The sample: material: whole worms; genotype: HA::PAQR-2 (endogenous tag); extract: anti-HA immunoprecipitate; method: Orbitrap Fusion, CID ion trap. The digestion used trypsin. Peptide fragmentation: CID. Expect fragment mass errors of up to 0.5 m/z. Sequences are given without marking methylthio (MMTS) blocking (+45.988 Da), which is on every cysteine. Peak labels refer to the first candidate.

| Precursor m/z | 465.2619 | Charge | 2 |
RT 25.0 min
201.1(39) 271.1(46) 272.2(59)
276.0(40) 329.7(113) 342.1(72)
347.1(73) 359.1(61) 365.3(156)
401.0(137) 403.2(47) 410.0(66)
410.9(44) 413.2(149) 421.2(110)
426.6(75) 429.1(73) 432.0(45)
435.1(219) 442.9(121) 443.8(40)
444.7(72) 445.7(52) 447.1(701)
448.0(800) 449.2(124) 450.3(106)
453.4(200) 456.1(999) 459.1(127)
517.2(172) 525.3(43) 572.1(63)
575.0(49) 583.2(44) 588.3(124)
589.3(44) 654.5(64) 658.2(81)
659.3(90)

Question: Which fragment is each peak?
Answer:
271.1 b(4)
276.0 y(2)
342.1 b(5)
347.1 y(3)
413.2 b(6)
456.1 p-H2O++
517.2 y(5)
583.2 b(8)
588.3 y(6)
589.3 y(6) isotope
659.3 y(7)

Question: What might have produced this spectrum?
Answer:
- AGAAAAGLATR, probability 99%

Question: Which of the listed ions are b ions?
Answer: b4, b5, b6 and b8.

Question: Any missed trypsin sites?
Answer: Count: 0.